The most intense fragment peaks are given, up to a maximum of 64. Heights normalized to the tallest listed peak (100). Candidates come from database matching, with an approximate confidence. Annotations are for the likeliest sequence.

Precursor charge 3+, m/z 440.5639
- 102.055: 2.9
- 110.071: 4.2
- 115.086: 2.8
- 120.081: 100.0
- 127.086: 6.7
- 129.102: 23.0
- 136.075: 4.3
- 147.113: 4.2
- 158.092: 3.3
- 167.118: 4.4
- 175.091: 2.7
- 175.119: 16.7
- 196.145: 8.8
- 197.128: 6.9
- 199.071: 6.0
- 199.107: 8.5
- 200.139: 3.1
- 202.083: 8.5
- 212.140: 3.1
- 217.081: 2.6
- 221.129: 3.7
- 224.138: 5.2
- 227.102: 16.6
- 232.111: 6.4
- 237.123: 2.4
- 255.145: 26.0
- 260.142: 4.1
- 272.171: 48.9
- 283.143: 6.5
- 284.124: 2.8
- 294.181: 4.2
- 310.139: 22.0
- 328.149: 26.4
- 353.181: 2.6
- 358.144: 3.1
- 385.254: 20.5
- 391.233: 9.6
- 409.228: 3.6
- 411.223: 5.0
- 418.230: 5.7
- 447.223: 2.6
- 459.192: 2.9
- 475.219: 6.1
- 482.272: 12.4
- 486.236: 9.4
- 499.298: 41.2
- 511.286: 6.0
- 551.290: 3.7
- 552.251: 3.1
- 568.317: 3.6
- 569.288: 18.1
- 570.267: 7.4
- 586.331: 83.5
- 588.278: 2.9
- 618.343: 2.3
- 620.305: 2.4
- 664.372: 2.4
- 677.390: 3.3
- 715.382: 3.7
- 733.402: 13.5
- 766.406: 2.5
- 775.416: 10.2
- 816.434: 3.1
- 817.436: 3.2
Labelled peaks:
| m/z | ion |
|---|---|
| 102.055 | imm. E |
| 120.081 | imm. F |
| 158.092 | y1-17 |
| 175.119 | y1 |
| 199.107 | int(PE-28) |
| 202.083 | int(SN) |
| 227.102 | int(PE) |
| 255.145 | y2-17 |
| 260.142 | b2 |
| 272.171 | y2 |
| 310.139 | int(PET-18) |
| 328.149 | int(PET) |
| 358.144 | int(MPE) |
| 385.254 | y3 |
| 459.192 | int(MPET) |
| 475.219 | int(PETF) |
| 482.272 | y4-17 |
| 486.236 | b4 |
| 499.298 | y4 |
| 568.317 | y5-18 |
| 586.331 | y5 |
| 715.382 | y6-18 |
| 733.402 | y6 |
| 816.434 | y7-18 |
| 817.436 | y7-18 13C |
What it could be:
- KMPETFSNLPR, 99%
Calculated monoisotopic mass: 1318.6704 Da | Mass error: -0.4 ppm | Bonds covered: 8 of 10 | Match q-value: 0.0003

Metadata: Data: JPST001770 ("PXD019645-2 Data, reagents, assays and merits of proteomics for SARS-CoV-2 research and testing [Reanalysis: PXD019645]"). Digestion was done with trypsin. Mass spectrometer: Orbitrap Fusion Lumos.